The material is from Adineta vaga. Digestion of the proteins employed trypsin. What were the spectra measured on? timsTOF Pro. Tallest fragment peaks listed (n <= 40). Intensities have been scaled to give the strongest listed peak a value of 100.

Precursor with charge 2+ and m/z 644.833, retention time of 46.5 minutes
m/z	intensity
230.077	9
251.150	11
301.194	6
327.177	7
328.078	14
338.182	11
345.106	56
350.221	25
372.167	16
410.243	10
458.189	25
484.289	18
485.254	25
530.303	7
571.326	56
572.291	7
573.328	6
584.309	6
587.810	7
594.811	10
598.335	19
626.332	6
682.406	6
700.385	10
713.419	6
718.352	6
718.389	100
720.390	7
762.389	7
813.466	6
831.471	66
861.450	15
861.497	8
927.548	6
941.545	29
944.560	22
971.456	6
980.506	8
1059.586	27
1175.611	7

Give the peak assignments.
b2 230.08, internal HL 251.15, b3-NH3 328.08, internal SHL 338.18, b3 345.11, internal FSH 372.17, b4 458.19, y4 484.29, internal IFSH 485.25, y9^2 530.30, y5 571.33, y10^2 587.81, y6-H2O 700.39, b6 718.35, y6 718.39, y7-H2O 813.47, y7 831.47, y8 944.56, y9 1059.59

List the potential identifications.
NDDLIFSHLSK, almost certain

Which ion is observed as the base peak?
Ion: y6. m/z: 718.389. Corresponds to the last 6 residues (FSHLSK), charge 1+.

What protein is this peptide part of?
Trs120/TRAPPC9 N-terminal domain-containing protein (XAT740_LOCUS16178, A0A814L279, Adineta ricciae), residues 14 to 24; number of other genes with the same peptide: 2.